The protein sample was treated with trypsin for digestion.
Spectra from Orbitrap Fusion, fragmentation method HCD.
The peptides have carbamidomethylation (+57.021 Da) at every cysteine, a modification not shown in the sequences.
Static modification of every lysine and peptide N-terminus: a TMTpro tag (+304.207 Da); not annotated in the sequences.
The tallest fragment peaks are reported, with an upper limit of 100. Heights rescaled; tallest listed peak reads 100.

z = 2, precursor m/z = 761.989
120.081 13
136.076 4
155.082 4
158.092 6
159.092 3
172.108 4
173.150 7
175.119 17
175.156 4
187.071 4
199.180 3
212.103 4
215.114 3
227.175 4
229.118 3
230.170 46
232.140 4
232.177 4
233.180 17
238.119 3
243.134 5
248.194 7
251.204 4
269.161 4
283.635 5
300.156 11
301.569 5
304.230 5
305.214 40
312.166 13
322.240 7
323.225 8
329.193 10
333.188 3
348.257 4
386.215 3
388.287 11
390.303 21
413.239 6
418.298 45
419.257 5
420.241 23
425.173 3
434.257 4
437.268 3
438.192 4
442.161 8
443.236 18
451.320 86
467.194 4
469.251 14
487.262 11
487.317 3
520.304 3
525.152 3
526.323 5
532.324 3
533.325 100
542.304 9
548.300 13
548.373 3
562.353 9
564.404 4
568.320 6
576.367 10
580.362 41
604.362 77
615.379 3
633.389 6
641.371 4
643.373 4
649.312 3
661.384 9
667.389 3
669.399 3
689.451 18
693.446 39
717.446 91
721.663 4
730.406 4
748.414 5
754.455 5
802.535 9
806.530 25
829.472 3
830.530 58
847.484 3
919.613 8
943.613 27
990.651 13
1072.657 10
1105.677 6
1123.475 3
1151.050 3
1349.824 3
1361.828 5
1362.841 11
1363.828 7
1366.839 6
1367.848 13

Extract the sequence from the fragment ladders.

A neutral mass of 1521.963 Da follows from the precursor at m/z 761.989 with charge 2+.

With water plus a proton (19.018) as the starting point, the y ladder from the C-terminus reads:
y1 451.320: +432.302 = K(+304.21)
y2 580.362: +129.042 = E
y3 693.446: +113.084 = L/I
y4 806.530: +113.084 = L/I
y5 919.613: +113.083 = L/I
y6 990.651: +71.038 = A
y7 1105.677: +115.026 = D
Gap between the last y ion and the whole peptide (MH+): 417.29 = L/I with the terminal +304.21

From the N-terminus, the b series, with one proton (1.007) as its origin:
b1 418.298: +417.291 = L/I with the terminal +304.21
b2 533.325: +115.027 = D
b3 604.362: +71.037 = A
b4 717.446: +113.084 = L/I
b5 830.530: +113.084 = L/I
b6 943.613: +113.083 = L/I
b7 1072.657: +129.044 = E
Remainder from the last b ion to MH+ minus water: 432.30 = K(+304.21)

Record: peptide LDALLLEK, matched; mass 1521.963 Da, calculated. Caveat: nothing in these steps tells L from I.

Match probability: 0.99
Assigned peaks: int DA at 187.071 | int LL-CO at 199.180 | int LL at 227.175 | int LE at 243.134 | int DAL at 300.156 | intact tag at 305.214 | a1 at 390.303 | int DALL at 413.239 | b1 at 418.298 | y1 at 451.320 | y6-NH3²⁺ at 487.317 | b2 at 533.325 | y2-H2O at 562.353 | a3 at 576.367 | y2 at 580.362 | b3 at 604.362 | a4 at 689.451 | y3 at 693.446 | b4 at 717.446 | a5 at 802.535 | y4 at 806.530 | b5 at 830.530 | y5 at 919.613 | b6 at 943.613 | y6 at 990.651 | b7 at 1072.657 | y7 at 1105.677